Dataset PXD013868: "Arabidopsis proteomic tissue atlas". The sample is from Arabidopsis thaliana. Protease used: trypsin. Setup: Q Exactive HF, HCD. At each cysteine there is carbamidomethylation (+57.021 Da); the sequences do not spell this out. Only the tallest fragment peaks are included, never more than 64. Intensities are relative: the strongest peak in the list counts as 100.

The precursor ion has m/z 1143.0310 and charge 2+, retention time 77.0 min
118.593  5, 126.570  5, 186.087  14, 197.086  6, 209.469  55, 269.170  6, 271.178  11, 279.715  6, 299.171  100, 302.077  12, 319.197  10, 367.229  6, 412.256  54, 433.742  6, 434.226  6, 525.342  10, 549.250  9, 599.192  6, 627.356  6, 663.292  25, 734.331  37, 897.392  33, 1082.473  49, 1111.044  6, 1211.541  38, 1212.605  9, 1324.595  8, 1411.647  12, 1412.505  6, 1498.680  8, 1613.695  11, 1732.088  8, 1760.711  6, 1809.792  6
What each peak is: {"y(3) +ATK": 319.197, "y(4) +D": 434.226, "y(5) +D": 549.250, "y(6) +N": 663.292, "y(7) +A": 734.331, "y(8) +Y": 897.392, "y(10) +GQ": 1082.473, "y(12) +LE": 1324.595, "y(13) +S": 1411.647, "y(14) +S": 1498.680, "y(15) +D": 1613.695, "y(16) +M[+15.9949]": 1760.711, "b(2) +NA": 186.087, "b(3) +L": 299.171, "b(4) +L": 412.256, "b(5) +L": 525.342, "a(3)": 271.178}
Best match: NALLLM[+15.9949]DSSLEGQYANDDATK
Confidence: 99%
Alternatives: -
Calculated monoisotopic mass: 2284.0529 Da
Mass error: -2.4 ppm
Explained intensity: 68%
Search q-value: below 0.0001
Neutral mass: 2284.047 Da
Order not shown by the fragments: N1-A2, L10-E11, G12-Q13, A19-K21